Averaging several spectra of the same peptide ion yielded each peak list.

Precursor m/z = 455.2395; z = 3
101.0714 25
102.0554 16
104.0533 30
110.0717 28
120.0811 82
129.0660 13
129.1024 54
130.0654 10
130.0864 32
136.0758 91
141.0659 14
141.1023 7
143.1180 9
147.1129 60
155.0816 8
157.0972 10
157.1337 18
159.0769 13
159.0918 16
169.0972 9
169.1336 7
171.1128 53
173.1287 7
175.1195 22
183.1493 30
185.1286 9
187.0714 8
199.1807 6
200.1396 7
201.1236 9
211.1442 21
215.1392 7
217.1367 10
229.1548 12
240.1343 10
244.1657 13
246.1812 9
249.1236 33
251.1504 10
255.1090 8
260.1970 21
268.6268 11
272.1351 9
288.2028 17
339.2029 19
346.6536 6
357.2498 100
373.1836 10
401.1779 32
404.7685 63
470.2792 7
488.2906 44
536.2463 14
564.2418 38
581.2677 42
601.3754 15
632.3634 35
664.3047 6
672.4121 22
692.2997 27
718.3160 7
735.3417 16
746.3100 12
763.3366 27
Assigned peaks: 101.0714 Q immonium, 102.0554 E immonium, 104.0533 M immonium, 129.1024 y1-18, 130.0864 y1-17, 136.0758 Y immonium, 147.1129 y1, 157.1337 int(AI-28), 183.1493 int(PL-28), 185.1286 int(AI), 211.1442 int(PL), 255.1090 b2-17, 260.1970 y2, 272.1351 b2, 346.6536 b5(2+), 357.2498 y3, 373.1836 a3, 401.1779 b3, 470.2792 y4-18, 488.2906 y4, 536.2463 a4, 564.2418 b4, 601.3754 y5, 664.3047 a5, 672.4121 y6, 692.2997 b5, 735.3417 a6, 746.3100 b6-17, 763.3366 b6
Proposed peptide: DREYQAIMPLK
P(correct): 99%
Modifications: none
Intensity explained: 56%
Protein's organism: Escherichia coli

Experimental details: Sample organism: Escherichia coli. Frag. method: HCD.